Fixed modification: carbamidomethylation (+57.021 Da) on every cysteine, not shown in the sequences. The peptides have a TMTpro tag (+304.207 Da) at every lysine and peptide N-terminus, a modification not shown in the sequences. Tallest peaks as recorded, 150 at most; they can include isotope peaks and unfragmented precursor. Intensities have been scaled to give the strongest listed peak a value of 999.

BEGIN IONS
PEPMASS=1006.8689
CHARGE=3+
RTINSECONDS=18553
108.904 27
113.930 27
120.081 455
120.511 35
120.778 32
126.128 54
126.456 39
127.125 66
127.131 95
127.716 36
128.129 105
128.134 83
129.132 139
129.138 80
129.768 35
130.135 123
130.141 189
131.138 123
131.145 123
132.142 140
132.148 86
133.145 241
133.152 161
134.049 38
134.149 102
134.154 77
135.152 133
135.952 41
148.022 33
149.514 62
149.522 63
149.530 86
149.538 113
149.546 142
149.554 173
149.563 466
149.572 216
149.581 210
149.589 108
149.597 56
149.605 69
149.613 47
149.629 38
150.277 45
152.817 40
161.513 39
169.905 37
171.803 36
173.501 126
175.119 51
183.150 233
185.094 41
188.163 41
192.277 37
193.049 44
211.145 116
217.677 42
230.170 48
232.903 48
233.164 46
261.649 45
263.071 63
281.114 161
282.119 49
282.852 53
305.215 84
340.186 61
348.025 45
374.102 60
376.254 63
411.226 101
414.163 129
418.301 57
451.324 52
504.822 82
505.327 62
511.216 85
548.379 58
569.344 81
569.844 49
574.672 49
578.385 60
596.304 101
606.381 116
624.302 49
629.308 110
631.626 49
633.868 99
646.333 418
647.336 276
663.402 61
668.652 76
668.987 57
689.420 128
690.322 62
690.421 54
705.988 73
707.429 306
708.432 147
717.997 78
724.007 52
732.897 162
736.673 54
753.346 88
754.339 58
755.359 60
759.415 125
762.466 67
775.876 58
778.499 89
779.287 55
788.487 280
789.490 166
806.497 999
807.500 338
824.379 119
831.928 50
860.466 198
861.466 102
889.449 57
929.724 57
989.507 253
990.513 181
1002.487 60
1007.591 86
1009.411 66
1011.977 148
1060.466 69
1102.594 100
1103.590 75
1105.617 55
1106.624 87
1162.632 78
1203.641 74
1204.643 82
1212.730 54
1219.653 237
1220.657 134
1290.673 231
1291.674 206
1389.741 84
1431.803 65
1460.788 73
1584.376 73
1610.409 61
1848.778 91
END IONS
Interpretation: TTVTVPSDGGPIEAVSTIETLPSWTR (99%)
Molecular formula: C127[13C]7H217N31[15N]2O45; Calculated monoisotopic mass: 3017.5882 Da; Mass error: -1.1 ppm; Cleavages seen: 16 of 25; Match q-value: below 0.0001; From protein: Rac GTPase-activating protein 1 (Racgap1, Q9WVM1); Taxon: Mus musculus
Fragment assignments: 126.128 [reporter]; 127.125 [reporter]; 127.131 [reporter]; 128.129 [reporter]; 128.134 [reporter]; 129.132 [reporter]; 129.138 [reporter]; 130.135 [reporter]; 130.141 [reporter]; 131.138 [reporter]; 131.145 [reporter]; 132.142 [reporter]; 132.148 [reporter]; 133.145 [reporter]; 133.152 [reporter]; 134.149 [reporter]; 134.154 [reporter]; 135.152 [reporter]; 175.119 [y1]; 305.215 [intact tag]; 340.186 [PIE internal]; 411.226 [PIEA internal]; 414.163 [PSDGG internal]; 511.216 [PSDGGP internal]; 578.385 [a3]; 606.381 [b3]; 629.308 [y5-NH3]; 646.333 [y5]; 647.336 [y5 M+1]; 689.420 [b4-H2O]; 690.421 [b4-H2O M+1]; 707.429 [b4]; 708.432 [b4 M+1]; 759.415 [y6]; 778.499 [a5]; 788.487 [b5-H2O]; 789.490 [b5-H2O M+1]; 806.497 [b5]; 807.500 [b5 M+1]; 860.466 [y7]; 861.466 [y7 M+1]; 989.507 [y8]; 990.513 [y8 M+1]; 1102.594 [y9]; 1103.590 [y9 M+1]; 1105.617 [b8]; 1162.632 [b9]; 1203.641 [y10]; 1204.643 [y10 M+1]; 1219.653 [b10]; 1220.657 [b10 M+1]; 1290.673 [y11]; 1291.674 [y11 M+1]; 1389.741 [y12]; 1460.788 [y13]

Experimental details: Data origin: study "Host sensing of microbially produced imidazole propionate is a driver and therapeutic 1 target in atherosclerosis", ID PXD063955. Source species: Mus musculus. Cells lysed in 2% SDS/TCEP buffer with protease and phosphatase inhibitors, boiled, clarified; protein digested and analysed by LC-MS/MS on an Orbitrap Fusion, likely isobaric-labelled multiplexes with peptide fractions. The proteins had been digested by trypsin. MS instrument: Orbitrap Fusion | fragmentation: HCD.